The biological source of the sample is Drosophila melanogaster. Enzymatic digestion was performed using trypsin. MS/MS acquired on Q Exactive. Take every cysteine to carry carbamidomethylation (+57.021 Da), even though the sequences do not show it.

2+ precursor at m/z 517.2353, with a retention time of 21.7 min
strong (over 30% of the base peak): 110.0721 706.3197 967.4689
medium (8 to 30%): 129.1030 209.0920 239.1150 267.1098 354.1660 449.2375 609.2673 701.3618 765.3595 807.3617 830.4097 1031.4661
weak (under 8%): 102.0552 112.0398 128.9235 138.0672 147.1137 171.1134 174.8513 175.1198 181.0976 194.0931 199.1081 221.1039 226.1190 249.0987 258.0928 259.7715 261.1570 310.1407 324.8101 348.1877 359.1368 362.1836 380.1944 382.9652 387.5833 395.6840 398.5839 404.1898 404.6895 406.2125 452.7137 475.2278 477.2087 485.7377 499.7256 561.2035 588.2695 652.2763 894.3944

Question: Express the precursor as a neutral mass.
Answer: The expression (m/z − 1.00728) × 2 evaluates to 1032.456 Da.

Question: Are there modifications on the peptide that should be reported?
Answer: None to report.

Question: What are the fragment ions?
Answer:
| m/z | ion |
|---|---|
| 147.1137 | y1 +K |
| 261.1570 | y2 +N |
| 348.1877 | y3 +S |
| 449.2375 | y4 +T |
| 609.2673 | y5 +C |
| 706.3197 | y6 +P |
| 807.3617 | y7 +T |
| 404.1898 | y7(2+) |
| 452.7137 | y8(2+) +P |
| 129.1030 | y1-18 |
| 209.0920 | b2-18 |
| 310.1407 | b3-18 |
| 102.0552 | a1 |
| 199.1081 | a2 |
| 359.1368 | internal TPC |

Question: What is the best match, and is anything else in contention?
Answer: EPTPCTSNK
Estimated confidence: 0.99

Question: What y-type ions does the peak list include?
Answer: y1, y2, y3, y4, y5, y6, y7 and y8.